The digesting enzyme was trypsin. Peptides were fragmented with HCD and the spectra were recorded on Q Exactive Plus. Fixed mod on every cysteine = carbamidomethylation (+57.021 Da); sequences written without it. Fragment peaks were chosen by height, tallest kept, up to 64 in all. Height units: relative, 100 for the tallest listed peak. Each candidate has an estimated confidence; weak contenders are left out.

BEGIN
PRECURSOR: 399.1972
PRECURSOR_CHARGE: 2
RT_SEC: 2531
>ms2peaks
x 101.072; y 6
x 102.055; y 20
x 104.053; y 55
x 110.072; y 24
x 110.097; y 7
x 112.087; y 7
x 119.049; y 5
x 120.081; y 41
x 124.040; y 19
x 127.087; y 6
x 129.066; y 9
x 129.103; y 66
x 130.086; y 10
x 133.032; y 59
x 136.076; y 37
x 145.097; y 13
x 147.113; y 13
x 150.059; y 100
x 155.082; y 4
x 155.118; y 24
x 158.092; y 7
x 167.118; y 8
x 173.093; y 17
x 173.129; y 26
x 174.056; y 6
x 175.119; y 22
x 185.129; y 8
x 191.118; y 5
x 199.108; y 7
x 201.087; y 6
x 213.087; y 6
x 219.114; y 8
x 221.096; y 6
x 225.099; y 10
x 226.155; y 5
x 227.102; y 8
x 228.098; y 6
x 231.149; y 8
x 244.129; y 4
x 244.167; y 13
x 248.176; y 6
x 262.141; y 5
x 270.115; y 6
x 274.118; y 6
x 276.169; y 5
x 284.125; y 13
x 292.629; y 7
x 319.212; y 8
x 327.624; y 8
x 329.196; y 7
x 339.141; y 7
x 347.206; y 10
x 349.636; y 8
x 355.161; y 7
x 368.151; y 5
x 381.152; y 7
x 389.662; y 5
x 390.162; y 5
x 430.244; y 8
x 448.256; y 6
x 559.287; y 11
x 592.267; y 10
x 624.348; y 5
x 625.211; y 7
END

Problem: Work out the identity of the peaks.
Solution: 150.059: y1 | 221.096: y2 | 276.169: b2 | 347.206: b3 | 329.196: b3-18 | 559.287: b5-18 | 248.176: a2 | 319.212: a3 | 102.055: imm(E) | 104.053: imm(M) | 120.081: imm(F)

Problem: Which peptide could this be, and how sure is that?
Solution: KFAETAM 85%